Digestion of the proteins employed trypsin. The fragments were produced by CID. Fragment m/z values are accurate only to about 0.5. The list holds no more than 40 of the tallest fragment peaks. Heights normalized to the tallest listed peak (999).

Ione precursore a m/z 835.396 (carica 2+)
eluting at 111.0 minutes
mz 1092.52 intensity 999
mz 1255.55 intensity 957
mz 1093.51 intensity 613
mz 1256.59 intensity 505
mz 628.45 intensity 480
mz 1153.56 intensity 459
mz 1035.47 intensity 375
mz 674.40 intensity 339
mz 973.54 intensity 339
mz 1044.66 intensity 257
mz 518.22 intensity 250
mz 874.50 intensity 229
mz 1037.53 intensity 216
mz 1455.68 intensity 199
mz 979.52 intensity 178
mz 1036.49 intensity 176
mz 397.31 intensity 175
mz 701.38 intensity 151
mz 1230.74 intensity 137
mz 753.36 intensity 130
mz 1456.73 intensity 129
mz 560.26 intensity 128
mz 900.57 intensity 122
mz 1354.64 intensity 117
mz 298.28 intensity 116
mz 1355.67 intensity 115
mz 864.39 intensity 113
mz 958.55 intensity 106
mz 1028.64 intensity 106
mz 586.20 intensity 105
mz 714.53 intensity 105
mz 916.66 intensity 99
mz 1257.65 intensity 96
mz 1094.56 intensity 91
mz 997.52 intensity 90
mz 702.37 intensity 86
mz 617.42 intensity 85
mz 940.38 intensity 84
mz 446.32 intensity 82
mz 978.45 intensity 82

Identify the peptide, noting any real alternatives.
TITVYGGNYDFYEK
Match confidence: very high

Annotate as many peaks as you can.
b3-18 = 298.28, b4-18 = 397.31, y8^2 = 518.22, b5-18 = 560.26, y4 = 586.20, b6-18 = 617.42, y10^2 = 628.45, b7-18 = 674.40, y5 = 701.38, y5 13C = 702.37, y6 = 864.39, y7 = 978.45, y8 = 1035.47, y8 13C = 1036.49, y9 = 1092.52, y9 13C = 1093.51, y10 = 1255.55, y10 13C = 1256.59, y11 = 1354.64, y11 13C = 1355.67, y12 = 1455.68, y12 13C = 1456.73